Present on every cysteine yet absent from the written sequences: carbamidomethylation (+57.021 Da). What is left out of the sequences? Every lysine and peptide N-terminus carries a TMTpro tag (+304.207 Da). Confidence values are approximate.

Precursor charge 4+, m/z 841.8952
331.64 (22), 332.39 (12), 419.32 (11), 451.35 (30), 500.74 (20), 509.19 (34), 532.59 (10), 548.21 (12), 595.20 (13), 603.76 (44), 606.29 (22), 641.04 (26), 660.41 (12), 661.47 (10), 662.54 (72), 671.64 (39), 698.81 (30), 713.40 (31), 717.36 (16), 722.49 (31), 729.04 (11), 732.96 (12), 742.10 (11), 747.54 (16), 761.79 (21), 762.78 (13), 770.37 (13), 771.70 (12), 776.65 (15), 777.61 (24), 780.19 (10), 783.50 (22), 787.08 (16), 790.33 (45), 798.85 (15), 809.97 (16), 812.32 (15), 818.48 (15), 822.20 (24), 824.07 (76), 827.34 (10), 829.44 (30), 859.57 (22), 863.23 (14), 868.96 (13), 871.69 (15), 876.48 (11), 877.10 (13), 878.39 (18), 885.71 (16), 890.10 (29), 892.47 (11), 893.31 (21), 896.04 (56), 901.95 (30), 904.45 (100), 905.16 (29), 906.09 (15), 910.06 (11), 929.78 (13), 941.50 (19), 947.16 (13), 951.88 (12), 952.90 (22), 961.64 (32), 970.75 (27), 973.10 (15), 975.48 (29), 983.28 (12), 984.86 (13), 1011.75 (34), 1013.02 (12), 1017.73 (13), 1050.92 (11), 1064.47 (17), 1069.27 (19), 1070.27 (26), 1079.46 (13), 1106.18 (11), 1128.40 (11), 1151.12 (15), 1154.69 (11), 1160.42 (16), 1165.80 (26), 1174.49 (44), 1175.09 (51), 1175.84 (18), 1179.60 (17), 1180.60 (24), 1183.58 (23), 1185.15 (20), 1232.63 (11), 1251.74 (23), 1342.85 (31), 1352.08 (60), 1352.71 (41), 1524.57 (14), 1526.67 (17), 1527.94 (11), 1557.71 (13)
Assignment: NDQDTWDYTNPNLSGQGDPGSNPNK and a sodium ion in place of a proton (+21.982 Da), position not fixed by the fragments (confidence 90%)
Protein: Heterogeneous nuclear ribonucleoprotein L (Hnrnpl, Q8R081); Protein positions: 275-299; Organism: Mus musculus; Observed mass: 3363.552 Da
Assigned peaks:
904.45 → y15^2
662.54 → y3 or b3
1352.08 → b22^2 or y22^2
1174.49 → b18^2
961.64 → y16^2
1342.85 → b8
451.35 → y1
1165.80 → b18-18^2
777.61 → b4
1251.74 → b20^2
941.50 → b13^2
878.39 → b5
1179.60 → b7
1064.47 → b6
1151.12 → y19^2
776.65 → y4
1017.73 → y7
1557.71 → b10
1106.18 → b17^2
419.32 → b1
1154.69 → y8

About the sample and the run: Derived from Mus musculus. Mouse liver proteins digested with trypsin, peptides labelled with TMTpro 16-plex, pooled 1:1 across channels, C18 SPE; Orbitrap Eclipse LC-MS with hrMS2, SPS-MS3 or RTS-MS3 acquisition, with or without FAIMS. Conditions of this sample: material: liver; mixed channels: liver from 8 mouse strains (129S1/SvImJ, A/J, C57BL/6J, CAST/EiJ, NOD/ShiLtJ, NZO/HlLtJ, PWK/PhJ, WSB/EiJ). Digestion protease: trypsin. Recorded with CID fragmentation (instrument: Orbitrap Eclipse). Expect fragment mass errors of up to 0.5 m/z.